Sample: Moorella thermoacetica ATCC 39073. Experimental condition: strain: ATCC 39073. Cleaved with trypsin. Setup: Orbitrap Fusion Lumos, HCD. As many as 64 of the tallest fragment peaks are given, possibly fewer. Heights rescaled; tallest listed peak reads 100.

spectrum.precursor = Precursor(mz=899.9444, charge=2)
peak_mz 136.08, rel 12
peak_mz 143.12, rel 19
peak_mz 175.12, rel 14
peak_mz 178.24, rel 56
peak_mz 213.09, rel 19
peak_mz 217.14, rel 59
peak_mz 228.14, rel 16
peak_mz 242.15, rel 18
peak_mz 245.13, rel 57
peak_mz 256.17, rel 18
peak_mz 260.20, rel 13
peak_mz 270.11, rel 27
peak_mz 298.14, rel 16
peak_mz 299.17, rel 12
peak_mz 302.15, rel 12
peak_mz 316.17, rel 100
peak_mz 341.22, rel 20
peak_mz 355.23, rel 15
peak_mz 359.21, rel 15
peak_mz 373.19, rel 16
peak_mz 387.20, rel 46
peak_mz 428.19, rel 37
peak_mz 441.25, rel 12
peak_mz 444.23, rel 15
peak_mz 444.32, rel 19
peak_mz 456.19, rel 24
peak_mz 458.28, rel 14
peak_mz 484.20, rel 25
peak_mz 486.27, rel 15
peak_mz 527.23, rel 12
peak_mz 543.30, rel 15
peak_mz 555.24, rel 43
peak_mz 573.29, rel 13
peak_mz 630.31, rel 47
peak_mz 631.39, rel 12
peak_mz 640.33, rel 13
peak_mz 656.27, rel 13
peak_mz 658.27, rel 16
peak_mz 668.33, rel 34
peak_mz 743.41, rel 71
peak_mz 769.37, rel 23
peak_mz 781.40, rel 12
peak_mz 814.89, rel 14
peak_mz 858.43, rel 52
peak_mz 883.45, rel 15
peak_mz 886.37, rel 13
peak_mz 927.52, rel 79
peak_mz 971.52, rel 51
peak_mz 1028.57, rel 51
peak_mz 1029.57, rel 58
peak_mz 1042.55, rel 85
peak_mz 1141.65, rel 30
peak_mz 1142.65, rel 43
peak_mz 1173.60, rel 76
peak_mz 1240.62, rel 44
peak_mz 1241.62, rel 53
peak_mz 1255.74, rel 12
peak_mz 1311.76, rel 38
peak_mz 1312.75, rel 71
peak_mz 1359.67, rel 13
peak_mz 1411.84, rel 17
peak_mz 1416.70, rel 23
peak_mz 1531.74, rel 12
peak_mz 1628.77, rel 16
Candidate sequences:
  AVPDGWMALDIGPETAR: 0.99
Mods: none; Molecular formula: C79H123N21O25S; Theoretical neutral mass: 1797.8720 Da; Precursor mass error: +1.3 ppm; Share of listed intensity explained: 32%; Bond coverage: 10 of 16; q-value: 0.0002; Precursor neutral mass: 1797.874 Da; Termini: one end was not made by the enzyme; Residues whose order the peaks leave open: A1-V2, I11-A16
Explained peaks:
* 143.12 = a2
* 175.12 = y1
* 270.11 = PDG internal
* 316.17 = MAL internal
* 456.19 = PDGW internal
* 658.27 = PDGWMA internal
* 743.41 = y7
* 814.89 = y15²⁺
* 858.43 = y8
* 971.52 = y9
* 1042.55 = y10
* 1173.60 = y11
* 1359.67 = y12
* 1416.70 = y13
* 1531.74 = y14
* 1628.77 = y15